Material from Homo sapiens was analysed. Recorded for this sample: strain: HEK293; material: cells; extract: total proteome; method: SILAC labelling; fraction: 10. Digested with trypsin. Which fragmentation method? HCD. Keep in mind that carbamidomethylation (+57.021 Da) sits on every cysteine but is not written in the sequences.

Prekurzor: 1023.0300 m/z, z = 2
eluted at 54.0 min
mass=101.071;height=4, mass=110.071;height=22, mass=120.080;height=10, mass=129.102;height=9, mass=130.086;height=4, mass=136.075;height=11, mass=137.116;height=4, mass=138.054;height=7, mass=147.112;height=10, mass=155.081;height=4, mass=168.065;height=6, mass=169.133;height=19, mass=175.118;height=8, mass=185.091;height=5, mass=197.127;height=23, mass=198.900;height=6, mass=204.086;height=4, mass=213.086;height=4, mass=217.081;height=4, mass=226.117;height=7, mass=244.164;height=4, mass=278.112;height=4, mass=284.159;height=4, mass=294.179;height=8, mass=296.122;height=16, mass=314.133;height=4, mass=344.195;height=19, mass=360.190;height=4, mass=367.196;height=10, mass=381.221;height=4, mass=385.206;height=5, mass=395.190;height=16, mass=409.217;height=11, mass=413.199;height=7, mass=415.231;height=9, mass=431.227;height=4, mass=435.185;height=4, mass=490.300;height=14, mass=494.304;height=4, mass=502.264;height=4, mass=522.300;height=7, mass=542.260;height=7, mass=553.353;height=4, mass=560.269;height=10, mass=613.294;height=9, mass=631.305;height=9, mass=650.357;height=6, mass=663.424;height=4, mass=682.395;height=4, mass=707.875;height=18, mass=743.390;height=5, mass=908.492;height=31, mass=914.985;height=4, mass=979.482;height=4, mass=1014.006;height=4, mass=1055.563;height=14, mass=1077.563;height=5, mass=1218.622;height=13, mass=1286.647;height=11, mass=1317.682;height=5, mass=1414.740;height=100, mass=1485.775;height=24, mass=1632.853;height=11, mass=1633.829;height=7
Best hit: ESPVFAPVYFPEELHRK
Certainty: 0.90
Mass error: +1.8 ppm
Share of listed intensity explained: 73%
Source protein: Heme oxygenase 1 (HMOX1, P09601)
Protein positions: 70-86
Labelled peaks: y11+ at 1414.740, y7+ at 908.492, y12+ at 1485.775, internal-PV at 197.127, imm(H) at 110.071, internal-PV-CO at 169.133, internal-PVF at 344.195, y11++ at 707.875, b4-H2O+ at 395.190, b3-H2O+ at 296.122, y8+ at 1055.563, y9+ at 1218.622, imm(Y) at 136.075, y13+ at 1632.853, imm(F) at 120.080, b5+ at 560.269, y1+ at 147.112, b6+ at 631.305, b6-H2O+ at 613.294, internal-PVFA at 415.231, y1-H2O+ at 129.102, b4+ at 413.199, b5-H2O+ at 542.260, a4+ at 385.206, y10+ at 1317.682, y12++ at 743.390, internal-SP at 185.091, y4+ at 553.353, y15++ at 914.985, y1-NH3+ at 130.086, internal-PVY at 360.190, internal-SPVF at 431.227, b2+ at 217.081, y5+ at 682.395, internal-SPV at 284.159, b3+ at 314.133